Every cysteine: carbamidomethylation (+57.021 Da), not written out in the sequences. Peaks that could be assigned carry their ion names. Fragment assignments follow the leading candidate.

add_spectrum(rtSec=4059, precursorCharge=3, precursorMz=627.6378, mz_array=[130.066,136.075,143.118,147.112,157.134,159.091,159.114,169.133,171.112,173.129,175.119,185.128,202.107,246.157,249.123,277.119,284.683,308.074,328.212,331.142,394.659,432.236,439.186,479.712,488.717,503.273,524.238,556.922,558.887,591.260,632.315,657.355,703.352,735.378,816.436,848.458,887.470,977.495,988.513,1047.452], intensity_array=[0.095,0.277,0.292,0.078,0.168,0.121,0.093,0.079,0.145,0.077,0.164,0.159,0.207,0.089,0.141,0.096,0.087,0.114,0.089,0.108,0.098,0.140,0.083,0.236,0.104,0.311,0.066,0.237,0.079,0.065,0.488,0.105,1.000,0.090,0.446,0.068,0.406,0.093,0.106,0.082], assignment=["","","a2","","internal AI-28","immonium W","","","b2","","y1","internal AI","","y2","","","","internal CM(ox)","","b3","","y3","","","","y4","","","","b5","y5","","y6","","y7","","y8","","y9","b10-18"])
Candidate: AVCM(ox)LSNTTAIAEAWAR (confidence 0.99)
Monoisotopic mass: 1879.8921 Da | Precursor neutral mass: 1879.892 Da | Order not shown by the fragments: A1-V2, M4-L5, S6-T8

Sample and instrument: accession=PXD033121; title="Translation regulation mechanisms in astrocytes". The sample analysed here came from Mus musculus. Digest: trypsin. Fragment spectra were generated by HCD and measured on Q Exactive HF.